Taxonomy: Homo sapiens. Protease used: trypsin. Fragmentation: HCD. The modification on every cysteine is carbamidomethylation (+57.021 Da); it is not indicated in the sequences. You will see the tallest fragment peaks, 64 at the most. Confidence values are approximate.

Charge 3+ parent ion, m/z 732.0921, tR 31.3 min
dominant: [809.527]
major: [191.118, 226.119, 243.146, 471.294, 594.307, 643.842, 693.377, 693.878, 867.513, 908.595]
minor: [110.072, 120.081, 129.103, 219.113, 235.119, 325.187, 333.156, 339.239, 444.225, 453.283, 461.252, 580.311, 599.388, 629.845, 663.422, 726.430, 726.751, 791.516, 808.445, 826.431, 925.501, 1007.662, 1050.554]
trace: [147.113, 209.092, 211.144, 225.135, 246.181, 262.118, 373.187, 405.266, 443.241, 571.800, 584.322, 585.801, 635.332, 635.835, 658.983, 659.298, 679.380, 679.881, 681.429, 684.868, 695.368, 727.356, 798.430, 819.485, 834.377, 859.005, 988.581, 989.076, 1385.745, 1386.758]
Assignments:
809.527  y7
471.294  y4
908.595  y8
693.878  b13^2 13C
693.377  b13^2
867.513  y16^2
643.842  b12^2
226.119  PQ internal
243.146  NK internal
191.118  a2
594.307  b11^2
219.113  b2
333.156  b3
129.103  y1-H2O
1007.662  y9
663.422  PIKPQV internal
120.081  imm. F
599.388  y5
235.119  PH internal
453.283  y4-H2O
325.187  PQV internal
339.239  PIK internal
461.252  b4
110.072  imm. H
444.225  b4-NH3
808.445  b7
1050.554  b10
246.181  y2
684.868  b13-NH3^2
1386.758  b13 13C
989.076  y18^2 13C
635.835  b12-NH3^2 13C
859.005  y16-NH3^2
635.332  b12-NH3^2
1385.745  b13
443.241  b4-H2O
405.266  y7^2
695.368  b6
147.113  y1
262.118  FN internal
988.581  y18^2
211.144  PI internal
Call: AFNKPHLANGHVVPIKPQVK
Assignment confidence: 99%
Alternative assignments: nothing close
Elemental formula: C102H164N30O24
Matched intensity: 85%
Backbone bonds with an ion: 13 of 19
Species: Homo sapiens
Precursor neutral mass: 2193.254 Da
Order not shown by the fragments: A1-F2, P5-H6, A8-G10, P14-I15, P17-Q18